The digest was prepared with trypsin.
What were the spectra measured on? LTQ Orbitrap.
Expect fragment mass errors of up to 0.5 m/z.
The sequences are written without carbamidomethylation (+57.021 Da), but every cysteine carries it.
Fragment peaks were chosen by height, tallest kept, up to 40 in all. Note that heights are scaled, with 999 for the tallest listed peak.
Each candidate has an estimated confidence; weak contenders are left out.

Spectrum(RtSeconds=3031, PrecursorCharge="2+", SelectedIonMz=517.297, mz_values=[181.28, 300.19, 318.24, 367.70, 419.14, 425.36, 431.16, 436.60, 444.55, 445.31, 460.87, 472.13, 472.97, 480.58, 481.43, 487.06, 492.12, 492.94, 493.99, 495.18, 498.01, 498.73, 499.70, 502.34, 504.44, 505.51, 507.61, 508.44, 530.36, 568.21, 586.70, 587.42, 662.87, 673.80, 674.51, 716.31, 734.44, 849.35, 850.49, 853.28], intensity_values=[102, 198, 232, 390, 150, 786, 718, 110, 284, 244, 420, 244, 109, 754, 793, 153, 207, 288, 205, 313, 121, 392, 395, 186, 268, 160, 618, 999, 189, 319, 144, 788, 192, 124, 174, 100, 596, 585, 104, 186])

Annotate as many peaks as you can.
- y1, 181.28
- y2, 318.24
- y4, 530.36
- y5, 587.42
- y6, 734.44
- y6++, 367.70
- y7, 849.35
- y7++, 425.36
- y8++, 460.87
- b3, 300.19
- b7, 716.31
- prec-H2O++, 508.44
- y7 M+1, 850.49

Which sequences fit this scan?
LADFGVLHR(+6.02), 0.99

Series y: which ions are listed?
y1, y2, y4, y5, y6, y7 and y8.